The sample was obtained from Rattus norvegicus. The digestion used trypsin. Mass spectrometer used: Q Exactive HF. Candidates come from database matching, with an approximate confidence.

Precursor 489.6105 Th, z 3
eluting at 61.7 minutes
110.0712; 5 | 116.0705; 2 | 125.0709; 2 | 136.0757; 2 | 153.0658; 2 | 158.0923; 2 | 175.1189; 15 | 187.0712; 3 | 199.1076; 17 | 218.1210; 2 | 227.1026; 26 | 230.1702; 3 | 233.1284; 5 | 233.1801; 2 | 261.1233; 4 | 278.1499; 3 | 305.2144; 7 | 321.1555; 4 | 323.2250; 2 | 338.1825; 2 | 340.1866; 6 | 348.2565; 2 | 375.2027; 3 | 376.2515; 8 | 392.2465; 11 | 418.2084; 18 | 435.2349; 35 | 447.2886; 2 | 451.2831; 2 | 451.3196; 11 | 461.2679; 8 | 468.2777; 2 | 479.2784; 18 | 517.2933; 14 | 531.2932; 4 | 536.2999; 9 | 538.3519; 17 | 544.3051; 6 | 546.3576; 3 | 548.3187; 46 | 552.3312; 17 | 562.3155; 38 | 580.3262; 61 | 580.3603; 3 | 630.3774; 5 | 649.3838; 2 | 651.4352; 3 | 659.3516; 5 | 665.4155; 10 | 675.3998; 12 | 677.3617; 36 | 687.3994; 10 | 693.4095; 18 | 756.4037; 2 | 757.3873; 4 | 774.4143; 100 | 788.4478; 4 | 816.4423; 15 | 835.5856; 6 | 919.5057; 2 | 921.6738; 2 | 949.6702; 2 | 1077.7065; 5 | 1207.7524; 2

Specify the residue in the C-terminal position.
Residue: arginine (R).

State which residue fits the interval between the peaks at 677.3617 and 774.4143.
The step is 97.0526; proline (P) has residue mass 97.0528 and matches it.

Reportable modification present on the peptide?
Yes. To report: a TMTpro tag on the N-terminus.

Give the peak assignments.
136.0757	imm. Y
158.0923	y1-NH3
175.1189	y1
199.1076	internal PE-CO
218.1210	y3^2
227.1026	internal PE
233.1284	internal PY-CO
261.1233	internal PY
305.2144	whole tag
321.1555	y2-NH3
338.1825	y2
340.1866	internal LPE
392.2465	b1
418.2084	y3-NH3
435.2349	y3
451.2831	a2
461.2679	b2-H2O
479.2784	b2
531.2932	y4-NH3
548.3187	y4
552.3312	a3
562.3155	b3-H2O
580.3262	b3
659.3516	y5-H2O
665.4155	a4
675.3998	b4-H2O
677.3617	y5
693.4095	b4
756.4037	y6-H2O
757.3873	y6-NH3
774.4143	y6
919.5057	b6

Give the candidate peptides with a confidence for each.
[TMTpro]-SSTLPELPYR
How sure: 0.99
Other possibilities: none in contention

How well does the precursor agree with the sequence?
m/z calculated: 489.6107. Resulting error: -0.3 ppm.

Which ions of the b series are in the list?
b1, b2, b3, b4 and b6.

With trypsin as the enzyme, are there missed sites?
No, none.